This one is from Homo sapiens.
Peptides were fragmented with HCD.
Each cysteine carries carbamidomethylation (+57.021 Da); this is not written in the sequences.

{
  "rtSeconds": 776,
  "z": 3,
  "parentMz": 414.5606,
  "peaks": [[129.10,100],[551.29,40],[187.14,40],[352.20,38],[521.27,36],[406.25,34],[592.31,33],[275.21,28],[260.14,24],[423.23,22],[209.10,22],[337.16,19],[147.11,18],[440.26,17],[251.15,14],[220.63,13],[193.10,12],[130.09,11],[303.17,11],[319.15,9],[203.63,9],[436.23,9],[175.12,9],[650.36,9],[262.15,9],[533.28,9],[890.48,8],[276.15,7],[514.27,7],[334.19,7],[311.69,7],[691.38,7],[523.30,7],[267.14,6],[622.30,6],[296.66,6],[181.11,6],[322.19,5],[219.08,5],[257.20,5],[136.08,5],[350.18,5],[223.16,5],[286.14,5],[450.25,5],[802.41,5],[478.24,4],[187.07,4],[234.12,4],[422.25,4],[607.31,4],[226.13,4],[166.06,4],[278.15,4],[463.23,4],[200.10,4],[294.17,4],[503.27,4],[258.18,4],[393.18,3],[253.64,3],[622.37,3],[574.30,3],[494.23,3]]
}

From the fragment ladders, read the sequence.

The precursor is at m/z 414.5606, its charge is 3+, and its neutral mass is 1240.660 Da.

Starting from water plus a proton (19.018), the y series reads from the C-terminus:
y1 147.11: +128.09 = K
y2 275.21: +128.10 = K
y3 406.25: +131.04 = M
y4 521.27: +115.02 = D
y5 592.31: +71.04 = A
y6 691.38: +99.07 = V
y8 890.48: +199.10 = a gap consistent with A + Q
Step from the final y ion to the whole peptide (MH+): 351.19 = an open gap

Take a proton (1.007) as the start and read the b series from the N-terminus:
b 352.20: +351.19 = an open gap
b 423.23: +71.03 = A
b 551.29: +128.06 = Q
b 650.36: +99.07 = V

Together the steps give (351.19 Da)AQVADMKK, with each open stretch written as its mass.

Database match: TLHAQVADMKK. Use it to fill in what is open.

- TLH: calculated 351.191, observed 351.19
The whole peptide comes to 1240.660 Da, against 1240.660 measured.

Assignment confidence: 0.99
Fragment ions:
  129.10 y1-H2O+
  130.09 y1-NH3+
  147.11 y1+
  181.11 internal HA-CO
  187.07 internal AD
  187.14 a2+
  200.10 internal AQ
  203.63 y3++
  209.10 internal HA
  223.16 internal LH-CO
  251.15 internal LH
  257.20 y2-H2O+
  258.18 y2-NH3+
  260.14 internal MK
  267.14 b5-H2O++
  275.21 y2+
  276.15 b5++
  286.14 internal VAD
  296.66 y5++
  322.19 internal LHA
  334.19 b3-H2O+
  337.16 internal HAQ
  352.20 b3+
  406.25 y3+
  423.23 b4+
  436.23 internal HAQV
  450.25 internal LHAQ
  503.27 y4-H2O+
  514.27 y9++
  521.27 y4+
  523.30 a5+
  533.28 b5-H2O+
  551.29 b5+
  574.30 y5-H2O+
  592.31 y5+
  622.37 a6+
  650.36 b6+
  691.38 y6+
  802.41 y7-NH3+
  890.48 y8+